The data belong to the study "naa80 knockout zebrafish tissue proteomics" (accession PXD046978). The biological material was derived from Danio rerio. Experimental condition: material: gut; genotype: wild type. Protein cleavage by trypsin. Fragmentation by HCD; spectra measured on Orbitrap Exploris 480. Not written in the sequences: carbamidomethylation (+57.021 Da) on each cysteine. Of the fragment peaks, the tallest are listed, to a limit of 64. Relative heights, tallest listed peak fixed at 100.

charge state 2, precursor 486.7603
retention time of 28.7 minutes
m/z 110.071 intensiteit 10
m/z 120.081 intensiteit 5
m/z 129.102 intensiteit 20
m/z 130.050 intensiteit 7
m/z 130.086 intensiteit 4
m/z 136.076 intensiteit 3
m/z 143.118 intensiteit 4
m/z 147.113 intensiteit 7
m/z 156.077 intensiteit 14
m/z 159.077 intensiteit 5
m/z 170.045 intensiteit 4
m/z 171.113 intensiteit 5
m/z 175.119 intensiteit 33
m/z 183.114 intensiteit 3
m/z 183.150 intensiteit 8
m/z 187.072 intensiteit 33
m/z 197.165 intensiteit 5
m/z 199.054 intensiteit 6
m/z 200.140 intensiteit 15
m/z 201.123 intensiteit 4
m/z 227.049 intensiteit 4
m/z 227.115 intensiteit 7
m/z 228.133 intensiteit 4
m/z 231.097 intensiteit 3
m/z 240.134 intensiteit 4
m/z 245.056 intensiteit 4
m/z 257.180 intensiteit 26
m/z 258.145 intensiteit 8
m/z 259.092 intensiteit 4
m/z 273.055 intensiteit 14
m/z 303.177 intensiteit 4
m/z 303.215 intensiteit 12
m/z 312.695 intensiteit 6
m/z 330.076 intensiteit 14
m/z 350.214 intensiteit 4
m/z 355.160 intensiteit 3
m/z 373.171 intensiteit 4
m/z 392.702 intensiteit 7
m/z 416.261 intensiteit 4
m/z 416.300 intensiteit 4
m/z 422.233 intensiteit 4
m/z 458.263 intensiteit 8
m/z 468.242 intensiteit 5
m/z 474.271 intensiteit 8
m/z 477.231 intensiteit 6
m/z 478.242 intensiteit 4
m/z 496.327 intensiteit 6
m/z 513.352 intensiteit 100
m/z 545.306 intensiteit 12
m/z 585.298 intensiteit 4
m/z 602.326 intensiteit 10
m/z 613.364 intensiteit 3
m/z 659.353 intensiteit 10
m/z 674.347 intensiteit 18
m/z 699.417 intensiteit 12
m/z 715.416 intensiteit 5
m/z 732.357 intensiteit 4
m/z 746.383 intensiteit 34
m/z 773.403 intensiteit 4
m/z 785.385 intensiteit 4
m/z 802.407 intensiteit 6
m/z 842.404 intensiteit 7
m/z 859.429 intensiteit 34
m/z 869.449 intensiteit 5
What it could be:
* LGQEELQR (99%)
Modified residues: none
Mass error: +2.5 ppm
Explained intensity: 22%
Bond coverage: 7 of 7
Species: Danio rerio
Cleavage: one end was not made by the enzyme
Order not shown by the fragments: none
Assigned peaks:
859.43: y7
175.12: y1
674.35: y5
545.31: y4
842.40: y7-NH3
392.70: y6-H2O^2
802.41: y6
171.11: b2
416.26: y3
303.18: y2
143.12: a2
785.39: y6-NH3
478.24: precursor-NH3^2